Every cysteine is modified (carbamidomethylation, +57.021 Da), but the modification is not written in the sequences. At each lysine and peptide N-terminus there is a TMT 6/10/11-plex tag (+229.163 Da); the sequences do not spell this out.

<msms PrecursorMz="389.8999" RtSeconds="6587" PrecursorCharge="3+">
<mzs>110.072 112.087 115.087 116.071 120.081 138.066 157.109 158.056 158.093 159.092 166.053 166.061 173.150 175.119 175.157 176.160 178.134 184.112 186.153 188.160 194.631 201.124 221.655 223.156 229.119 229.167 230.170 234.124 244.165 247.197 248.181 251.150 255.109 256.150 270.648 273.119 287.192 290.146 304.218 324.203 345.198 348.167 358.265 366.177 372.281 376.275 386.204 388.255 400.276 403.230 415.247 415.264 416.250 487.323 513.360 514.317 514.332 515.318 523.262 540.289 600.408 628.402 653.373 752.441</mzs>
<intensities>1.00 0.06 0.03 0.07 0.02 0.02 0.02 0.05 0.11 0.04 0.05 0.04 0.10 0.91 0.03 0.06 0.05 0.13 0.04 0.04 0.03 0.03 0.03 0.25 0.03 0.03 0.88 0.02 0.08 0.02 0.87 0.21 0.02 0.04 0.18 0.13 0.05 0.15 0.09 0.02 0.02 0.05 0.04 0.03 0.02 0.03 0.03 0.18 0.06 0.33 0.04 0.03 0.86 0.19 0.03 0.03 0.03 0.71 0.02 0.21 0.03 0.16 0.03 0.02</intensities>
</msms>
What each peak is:
- 175.119: y1
- 290.146: y2
- 403.230: y3
- 540.289: y4
- 270.648: y4^2
- 653.373: y5
- 752.441: y6
- 416.250: b1
- 515.318: b2
- 628.402: b3
- 157.109: y1-H2O
- 158.093: y1-NH3
- 273.119: y2-NH3
- 386.204: y3-NH3
- 523.262: y4-NH3
- 388.255: a1
- 487.323: a2
- 600.408: a3
- 201.124: ID-CO internal
- 223.156: IH-CO internal
- 229.119: ID internal
- 251.150: IH internal
- 366.177: HID internal
- 110.072: immonium H
- 112.087: immonium R-NH3
- 159.092: immonium W
- 230.170: tag ion
Best candidate: WVIHIDR, secure, 99%
Modified residues: only the fixed ones | Monoisotopic mass: 1166.6763 Da | Intensity explained: 74% | Bond coverage: 6 of 6 | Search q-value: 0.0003

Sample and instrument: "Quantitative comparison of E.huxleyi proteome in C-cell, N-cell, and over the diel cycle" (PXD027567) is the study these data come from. Species: Emiliania huxleyi. The sample was digested using trypsin. Instrument = Q Exactive HF; fragmentation = HCD.